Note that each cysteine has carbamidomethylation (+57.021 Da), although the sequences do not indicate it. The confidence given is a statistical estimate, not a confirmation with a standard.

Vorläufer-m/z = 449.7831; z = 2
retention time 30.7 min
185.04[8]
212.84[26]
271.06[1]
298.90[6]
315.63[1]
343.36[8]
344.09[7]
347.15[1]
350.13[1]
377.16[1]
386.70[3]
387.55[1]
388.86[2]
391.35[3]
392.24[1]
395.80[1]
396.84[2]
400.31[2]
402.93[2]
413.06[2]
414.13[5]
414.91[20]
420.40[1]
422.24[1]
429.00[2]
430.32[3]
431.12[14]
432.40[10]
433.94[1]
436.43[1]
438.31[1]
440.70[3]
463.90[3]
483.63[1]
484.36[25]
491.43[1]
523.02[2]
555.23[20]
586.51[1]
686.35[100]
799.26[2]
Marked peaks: 484.36 is y4 | 555.23 is y5 | 686.35 is y6 | 212.84 is b2 | 344.09 is b3 | 414.91 is b4 | 185.04 is a2 | 440.70 is p-H2O++
Call: VLMAPVLR
Match confidence: secure
Elemental formula: C41H75N11O9S | Precursor error: +5.2 ppm | Intensity explained: 70% | Species: Trichococcus patagoniensis | Observed mass: 897.552 Da | Residues the ladder does not order: V1-L2, P5-R8

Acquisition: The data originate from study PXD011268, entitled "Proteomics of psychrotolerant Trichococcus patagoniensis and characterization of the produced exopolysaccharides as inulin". Organism(s): Trichococcus patagoniensis. The sample: strain: DSM 18806T; material: cells; treatment: growth at 30 °C; extract: French press lysate, in-gel tryptic digest; fraction: gel slice c. Protein digestion was performed with trypsin. Spectra were recorded on LTQ Orbitrap using CID fragmentation. MS2 resolution: low (0.5 m/z tolerance).